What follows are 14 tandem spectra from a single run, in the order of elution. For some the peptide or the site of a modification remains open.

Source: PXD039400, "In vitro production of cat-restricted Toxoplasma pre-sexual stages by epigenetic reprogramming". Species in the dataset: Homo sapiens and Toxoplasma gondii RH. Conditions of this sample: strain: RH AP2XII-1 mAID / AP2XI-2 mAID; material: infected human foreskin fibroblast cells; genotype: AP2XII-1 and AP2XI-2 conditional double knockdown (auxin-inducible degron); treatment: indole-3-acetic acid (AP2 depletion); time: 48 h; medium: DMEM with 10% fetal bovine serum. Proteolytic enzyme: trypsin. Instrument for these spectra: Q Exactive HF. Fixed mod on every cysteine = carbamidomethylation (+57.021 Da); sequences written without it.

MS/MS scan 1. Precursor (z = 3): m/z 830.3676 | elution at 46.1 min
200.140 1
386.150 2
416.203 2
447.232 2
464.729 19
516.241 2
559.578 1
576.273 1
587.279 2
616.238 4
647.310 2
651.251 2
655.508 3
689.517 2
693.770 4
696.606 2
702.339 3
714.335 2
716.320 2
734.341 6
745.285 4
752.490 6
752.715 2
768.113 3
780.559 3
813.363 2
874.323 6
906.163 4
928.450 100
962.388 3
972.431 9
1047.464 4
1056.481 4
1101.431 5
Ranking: {"QVPCQTEEESGTSQPPSAEGAGSR": "probable, 90%"}
Modifications: only the fixed ones
Molecular formula: C98H157N31O43S
Error: +1.5 ppm
Cleavages seen: 7 of 23
Protein's organism: Toxoplasma gondii
Ions assigned: 200.140: a2, 386.150: int PCQ, 416.203: y9^2, 447.232: y5, 464.729: y10^2, 576.273: y6, 616.238: int PCQTE, 647.310: y7, 714.335: b6, 734.341: y8, 745.285: int PCQTEE, 928.450: y10

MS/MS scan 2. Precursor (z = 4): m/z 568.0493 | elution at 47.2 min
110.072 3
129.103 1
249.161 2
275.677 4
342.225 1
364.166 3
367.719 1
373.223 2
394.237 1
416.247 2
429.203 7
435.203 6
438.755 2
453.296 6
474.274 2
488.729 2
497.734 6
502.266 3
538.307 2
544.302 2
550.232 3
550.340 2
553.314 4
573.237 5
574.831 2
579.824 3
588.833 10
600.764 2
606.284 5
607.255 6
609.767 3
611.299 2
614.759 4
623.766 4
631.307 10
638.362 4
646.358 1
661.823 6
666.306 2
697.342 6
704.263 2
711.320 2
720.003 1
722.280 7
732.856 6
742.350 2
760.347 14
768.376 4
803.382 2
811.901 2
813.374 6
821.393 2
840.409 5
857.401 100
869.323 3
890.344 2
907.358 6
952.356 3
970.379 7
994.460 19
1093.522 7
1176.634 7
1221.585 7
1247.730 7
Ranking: {"RPAKPPSAAATGAVHPEEETPR": "confident, 99%"}
Modifications: none
Molecular formula: C97H157N31O32
Error: +3.1 ppm
Cleavages seen: 16 of 21
Protein's organism: Toxoplasma gondii
Ions assigned: 110.072: imm H, 275.677: b5^2, 367.719: b7^2, 373.223: y3, 394.237: b8-H2O^2, 429.203: y7^2, 438.755: b9^2, 453.296: b4, 474.274: b10^2, 488.729: y8-H2O^2, 497.734: y8^2, 502.266: y4, 544.302: b12-H2O^2, 550.340: b5, 553.314: b12^2, 579.824: b13-H2O^2, 588.833: b13^2, 611.299: y11^2, 631.307: y5, 638.362: b14^2, 661.823: y12^2, 697.342: y13^2, 732.856: y14^2, 742.350: y6-H2O, 760.347: y6, 768.376: y15^2, 803.382: y16-NH3^2, 811.901: y16^2, 857.401: y7, 994.460: y8, 1093.522: y9, 1176.634: b13, 1221.585: y11

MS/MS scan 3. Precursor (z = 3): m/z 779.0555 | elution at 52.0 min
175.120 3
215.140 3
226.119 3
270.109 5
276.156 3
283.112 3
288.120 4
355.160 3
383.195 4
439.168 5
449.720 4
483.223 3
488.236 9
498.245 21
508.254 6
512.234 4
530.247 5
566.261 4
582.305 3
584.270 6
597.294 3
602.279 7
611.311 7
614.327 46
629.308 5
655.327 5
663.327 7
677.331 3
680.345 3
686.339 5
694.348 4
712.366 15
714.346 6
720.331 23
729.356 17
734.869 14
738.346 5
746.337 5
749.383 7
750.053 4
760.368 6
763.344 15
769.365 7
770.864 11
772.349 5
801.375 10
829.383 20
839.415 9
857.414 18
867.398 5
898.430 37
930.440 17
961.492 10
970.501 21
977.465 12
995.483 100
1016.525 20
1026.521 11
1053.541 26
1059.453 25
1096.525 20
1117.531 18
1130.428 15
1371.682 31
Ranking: {"DATLEVKPQEQTPPAQNPDEK": "confident, 99%"}
Modifications: none
Molecular formula: C99H159N27O38
Error: +4.6 ppm
Cleavages seen: 9 of 20
Ions assigned: 270.109: b3-H2O, 276.156: y2, 288.120: b3, 355.160: int PQE, 383.195: b4-H2O, 449.720: y8^2, 483.223: int PQEQ, 488.236: y4, 498.245: y9^2, 508.254: int PPAQN, 512.234: b5-H2O, 530.247: b5, 584.270: y5-H2O, 602.279: y5, 611.311: b6-H2O, 801.375: y7, 898.430: y8, 977.465: y9-H2O, 995.483: y9, 1096.525: y10

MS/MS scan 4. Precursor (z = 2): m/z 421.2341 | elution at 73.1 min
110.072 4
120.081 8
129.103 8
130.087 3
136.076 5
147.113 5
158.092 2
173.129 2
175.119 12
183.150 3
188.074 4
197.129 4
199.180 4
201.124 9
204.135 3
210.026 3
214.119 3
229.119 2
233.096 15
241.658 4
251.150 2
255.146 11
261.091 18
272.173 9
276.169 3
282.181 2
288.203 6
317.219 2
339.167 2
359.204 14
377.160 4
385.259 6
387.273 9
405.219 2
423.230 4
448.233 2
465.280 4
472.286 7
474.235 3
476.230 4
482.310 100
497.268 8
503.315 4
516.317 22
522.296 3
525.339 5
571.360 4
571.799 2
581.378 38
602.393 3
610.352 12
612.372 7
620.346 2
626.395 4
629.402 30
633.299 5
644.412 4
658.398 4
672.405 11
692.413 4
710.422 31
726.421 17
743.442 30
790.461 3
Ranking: {"MEVPLPR": "confident, 99%"}
Modifications: none
Molecular formula: C37H64N10O10S
Error: +1.1 ppm
Cleavages seen: 6 of 6
Protein's organism: Toxoplasma gondii
Ions assigned: 158.092: y1-NH3, 175.119: y1, 197.129: int VP, 201.124: int EV-CO, 229.119: int EV, 233.096: a2, 241.658: y4^2, 255.146: y2-NH3, 261.091: b2, 272.173: y2, 385.259: y3, 465.280: y4-NH3, 482.310: y4, 581.378: y5, 692.413: y6-H2O, 710.422: y6

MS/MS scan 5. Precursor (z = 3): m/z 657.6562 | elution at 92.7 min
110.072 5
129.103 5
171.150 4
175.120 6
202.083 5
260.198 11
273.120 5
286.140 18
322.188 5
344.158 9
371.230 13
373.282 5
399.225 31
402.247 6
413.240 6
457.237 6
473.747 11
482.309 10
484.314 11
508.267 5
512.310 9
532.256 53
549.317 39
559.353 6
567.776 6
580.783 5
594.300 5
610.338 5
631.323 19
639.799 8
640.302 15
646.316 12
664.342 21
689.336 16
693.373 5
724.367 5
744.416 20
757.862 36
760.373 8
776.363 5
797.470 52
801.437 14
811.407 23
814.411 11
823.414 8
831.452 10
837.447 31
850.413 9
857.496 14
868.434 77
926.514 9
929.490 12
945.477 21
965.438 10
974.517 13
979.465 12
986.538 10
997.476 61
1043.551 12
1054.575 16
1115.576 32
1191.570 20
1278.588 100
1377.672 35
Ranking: {"SGGAAIHVSGHEGFDFGAVR": "confident, 99%"}
Modifications: none
Molecular formula: C86H127N27O27
Error: +3.7 ppm
Cleavages seen: 15 of 19
Protein's organism: Toxoplasma gondii
Ions assigned: 110.072: imm H, 175.120: y1, 202.083: b3, 273.120: b4, 322.188: int AIH, 344.158: b5, 402.247: y4, 457.237: b6, 549.317: y5, 567.776: y10^2, 580.783: b13^2, 594.300: b7, 639.799: y12^2, 664.342: y6, 689.336: y13^2, 693.373: b8, 757.862: y14^2, 776.363: b16-H2O^2, 811.407: y7, 814.411: y15^2, 868.434: y8, 979.465: y9-H2O, 997.476: y9, 1191.570: y11, 1278.588: y12, 1377.672: y13
Further peaks fit a co-eluting peptide: VVEELLVPCGAK/2 at m/z 657.36, with 532.256: y5, 631.323: y6, 857.496: y8, 986.538: y9, 1115.576: y10

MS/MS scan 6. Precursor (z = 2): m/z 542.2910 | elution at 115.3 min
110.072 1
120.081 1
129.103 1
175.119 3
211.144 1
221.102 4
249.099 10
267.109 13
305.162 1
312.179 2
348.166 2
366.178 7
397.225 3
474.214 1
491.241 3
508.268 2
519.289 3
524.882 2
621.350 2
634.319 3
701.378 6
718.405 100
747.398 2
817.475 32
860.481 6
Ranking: {"EHVPLWFR": "confident, 99%"}
Modifications: none
Molecular formula: C53H74N14O11
Error: +1.2 ppm
Cleavages seen: 5 of 7
Protein's organism: Toxoplasma gondii
Ions assigned: 110.072: imm H, 120.081: imm F, 175.119: y1, 211.144: int PL, 249.099: b2-H2O, 267.109: b2, 305.162: y2-NH3, 348.166: b3-H2O, 366.178: b3, 397.225: int PLW, 491.241: y3-NH3, 508.268: y3, 621.350: y4, 701.378: y5-NH3, 718.405: y5, 817.475: y6

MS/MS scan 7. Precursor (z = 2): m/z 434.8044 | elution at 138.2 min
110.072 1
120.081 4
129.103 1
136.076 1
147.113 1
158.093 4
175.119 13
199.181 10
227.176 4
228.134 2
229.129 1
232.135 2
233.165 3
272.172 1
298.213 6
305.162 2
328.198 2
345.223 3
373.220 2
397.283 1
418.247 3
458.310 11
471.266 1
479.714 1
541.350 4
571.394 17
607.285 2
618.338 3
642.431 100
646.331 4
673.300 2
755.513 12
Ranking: {"LIALLVAR": "confident, 99%"}
Modifications: none
Molecular formula: C41H77N11O9
Error: +4.2 ppm
Cleavages seen: 6 of 7
Protein's organism: Toxoplasma gondii
Ions assigned: 158.093: y1-NH3, 175.119: y1, 199.181: a2, 227.176: b2, 229.129: y2-NH3, 298.213: b3, 328.198: y3-NH3, 345.223: y3, 397.283: int ALLV, 458.310: y4, 571.394: y5, 642.431: y6, 755.513: y7

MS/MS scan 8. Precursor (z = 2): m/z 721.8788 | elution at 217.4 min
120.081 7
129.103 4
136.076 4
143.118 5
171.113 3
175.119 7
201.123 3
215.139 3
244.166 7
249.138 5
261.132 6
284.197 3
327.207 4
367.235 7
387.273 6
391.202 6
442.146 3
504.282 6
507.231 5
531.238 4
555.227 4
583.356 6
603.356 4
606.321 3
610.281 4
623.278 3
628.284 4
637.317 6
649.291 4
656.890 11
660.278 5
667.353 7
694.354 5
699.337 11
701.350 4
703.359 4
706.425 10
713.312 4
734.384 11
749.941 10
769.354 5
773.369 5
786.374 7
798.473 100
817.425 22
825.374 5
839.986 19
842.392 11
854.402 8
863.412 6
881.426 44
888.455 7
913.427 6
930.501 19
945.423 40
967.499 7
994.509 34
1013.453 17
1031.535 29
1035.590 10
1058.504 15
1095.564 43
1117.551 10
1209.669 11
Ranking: {"GILTLMM[+15.9949]YLM[+15.9949]PK": "possible, 55%", "GILTLM[+15.9949]MYLM[+15.9949]PK": "unlikely, 30%"}
Ions assigned for the leading candidate: 129.103: y1-H2O, 136.076: imm Y, 143.118: a2, 171.113: b2, 244.166: y2, 284.197: b3, 367.235: b4-H2O, 391.202: y3, 504.282: y4, 667.353: y5, 881.426: y7-CH4SO, 945.423: y7, 994.509: y8-CH4SO, 1058.504: y8, 1095.564: y9-CH4SO

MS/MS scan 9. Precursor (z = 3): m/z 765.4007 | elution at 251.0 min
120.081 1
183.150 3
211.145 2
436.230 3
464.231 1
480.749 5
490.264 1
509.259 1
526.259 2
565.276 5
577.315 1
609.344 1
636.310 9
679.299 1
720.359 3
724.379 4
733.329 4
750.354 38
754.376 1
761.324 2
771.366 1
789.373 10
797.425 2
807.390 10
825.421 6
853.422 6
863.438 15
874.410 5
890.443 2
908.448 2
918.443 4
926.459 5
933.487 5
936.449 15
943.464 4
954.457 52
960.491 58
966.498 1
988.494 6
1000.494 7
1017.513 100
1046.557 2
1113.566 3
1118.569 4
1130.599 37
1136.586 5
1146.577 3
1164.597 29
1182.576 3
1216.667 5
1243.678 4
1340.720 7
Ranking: {"KFVDTESFPLLGPINAENFR": "confident, 99%"}
Modifications: none
Molecular formula: C106H160N26O31
Error: +2.6 ppm
Cleavages seen: 13 of 19
Protein's organism: Toxoplasma gondii
Ions assigned: 120.081: imm F, 183.150: int PL-CO, 211.145: int PL, 436.230: y3, 480.749: y8^2, 490.264: b4, 509.259: y9^2, 526.259: b9^2, 565.276: y4, 636.310: y5, 720.359: b6, 733.329: y6-NH3, 750.354: y6, 789.373: b7-H2O, 807.390: b7, 863.438: y7, 926.459: a8, 936.449: b8-H2O, 943.464: y8-NH3, 954.457: b8, 960.491: y8, 1000.494: y9-NH3, 1017.513: y9, 1113.566: y10-NH3, 1130.599: y10, 1146.577: b10-H2O, 1164.597: b10, 1243.678: y11, 1340.720: y12

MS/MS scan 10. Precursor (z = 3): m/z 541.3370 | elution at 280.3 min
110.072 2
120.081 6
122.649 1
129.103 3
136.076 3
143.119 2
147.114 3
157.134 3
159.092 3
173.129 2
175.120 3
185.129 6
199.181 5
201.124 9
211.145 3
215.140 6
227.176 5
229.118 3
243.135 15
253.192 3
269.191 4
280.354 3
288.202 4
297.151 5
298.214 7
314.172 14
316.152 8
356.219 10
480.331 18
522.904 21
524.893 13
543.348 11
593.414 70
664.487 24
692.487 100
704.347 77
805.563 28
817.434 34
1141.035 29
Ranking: {"RIPLLVILGEEELK": "probable, 90%"}
Modifications: none
Molecular formula: C75H132N18O21
Error: +4.8 ppm
Cleavages seen: 6 of 13
Ions assigned: 129.103: y1-H2O, 147.114: y1, 175.120: b3-H2O^2, 199.181: int LL-CO, 211.145: int IP, 215.140: int EL-CO, 227.176: int LL, 243.135: int EL, 288.202: b5-H2O^2, 480.331: b4, 593.414: b5, 664.487: a6, 692.487: b6, 704.347: y6, 805.563: b7, 817.434: y7

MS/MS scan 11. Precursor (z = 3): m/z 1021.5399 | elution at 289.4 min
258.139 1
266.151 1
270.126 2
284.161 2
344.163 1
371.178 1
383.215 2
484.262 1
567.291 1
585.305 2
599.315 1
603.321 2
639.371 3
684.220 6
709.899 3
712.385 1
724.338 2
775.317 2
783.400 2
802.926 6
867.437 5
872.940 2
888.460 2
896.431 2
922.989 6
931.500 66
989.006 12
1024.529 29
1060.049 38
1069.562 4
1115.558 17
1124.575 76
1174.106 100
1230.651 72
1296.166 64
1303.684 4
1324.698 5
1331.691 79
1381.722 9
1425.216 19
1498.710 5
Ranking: {"LTSVAMLVEAADKEGEVFSGPVYLRPQR": "probable, 90%"}
Modifications: none
Molecular formula: C136H220N36O42S
Error: +2.4 ppm
Cleavages seen: 12 of 27
Protein's organism: Toxoplasma gondii
Ions assigned: 284.161: b3-H2O, 585.305: b6-H2O, 603.321: b6, 709.899: y12^2, 802.926: y14^2, 867.437: y15^2, 922.989: y16-NH3^2, 931.500: y16^2, 989.006: y17^2, 1024.529: y18^2, 1060.049: y19^2, 1115.558: y20-H2O^2, 1124.575: y20^2, 1174.106: y21^2, 1230.651: y22^2, 1296.166: y23^2, 1331.691: y24^2

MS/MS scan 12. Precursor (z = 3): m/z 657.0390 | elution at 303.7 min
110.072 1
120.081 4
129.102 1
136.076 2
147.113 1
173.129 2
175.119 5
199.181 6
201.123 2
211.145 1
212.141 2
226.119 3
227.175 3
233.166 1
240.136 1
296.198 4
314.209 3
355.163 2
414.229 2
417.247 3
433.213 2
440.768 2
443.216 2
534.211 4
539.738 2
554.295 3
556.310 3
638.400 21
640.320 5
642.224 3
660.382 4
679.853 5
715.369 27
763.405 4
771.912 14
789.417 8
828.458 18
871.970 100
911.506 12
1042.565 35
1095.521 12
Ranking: {"LLSLLAAVEREEVELER": "probable, 90%"}
Modifications: none
Molecular formula: C86H149N23O29
Error: +3.1 ppm
Cleavages seen: 7 of 16
Protein's organism: Toxoplasma gondii
Ions assigned: 173.129: int LS-CO, 175.119: y1, 199.181: a2, 201.123: int LS, 227.175: b2, 296.198: b3-H2O, 314.209: b3, 417.247: y3, 443.216: y7-H2O^2, 679.853: y11^2, 715.369: y12^2, 763.405: y13-NH3^2, 771.912: y13^2, 828.458: y14^2, 871.970: y15^2

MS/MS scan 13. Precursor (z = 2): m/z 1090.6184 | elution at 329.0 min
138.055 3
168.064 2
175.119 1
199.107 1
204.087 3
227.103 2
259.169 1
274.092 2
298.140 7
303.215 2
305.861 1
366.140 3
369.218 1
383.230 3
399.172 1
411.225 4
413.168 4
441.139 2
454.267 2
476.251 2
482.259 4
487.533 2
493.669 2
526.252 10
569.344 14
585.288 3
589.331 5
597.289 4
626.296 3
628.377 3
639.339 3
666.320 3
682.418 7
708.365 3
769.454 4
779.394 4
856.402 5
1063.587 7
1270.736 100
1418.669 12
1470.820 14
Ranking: {"IDPEAIASLPGLTSLILTNNK": "probable, 90%"}
Modifications: none
Molecular formula: C97H166N24O32
Error: +5.6 ppm
Cleavages seen: 5 of 20
Protein's organism: Toxoplasma gondii
Ions assigned: 199.107: int PE-CO, 227.103: int PE, 298.140: int PEA, 411.225: int PEAI, 413.168: int DPEA, 476.251: y4, 482.259: int PEAIA, 526.252: b5, 589.331: y5, 639.339: b6, 779.394: b8-H2O, 1270.736: y12

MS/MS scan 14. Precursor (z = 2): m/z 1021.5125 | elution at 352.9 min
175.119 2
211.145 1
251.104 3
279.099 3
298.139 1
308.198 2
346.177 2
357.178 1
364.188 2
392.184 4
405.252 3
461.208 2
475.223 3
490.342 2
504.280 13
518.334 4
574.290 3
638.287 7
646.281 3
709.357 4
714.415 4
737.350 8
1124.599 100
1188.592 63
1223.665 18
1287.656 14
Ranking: {"DYIYTVVPLLEDALM[+15.9949]DR": "probable, 90%"}
Modifications: oxidation on M15
Molecular formula: C92H144N20O30S
Error: +1.3 ppm
Cleavages seen: 5 of 16
Protein's organism: Toxoplasma gondii
Ions assigned: 175.119: y1, 251.104: a2, 279.099: b2, 364.188: a3, 392.184: b3, 638.287: b5-H2O, 737.350: b6-H2O, 1124.599: y10-CH4SO, 1188.592: y10, 1223.665: y11-CH4SO, 1287.656: y11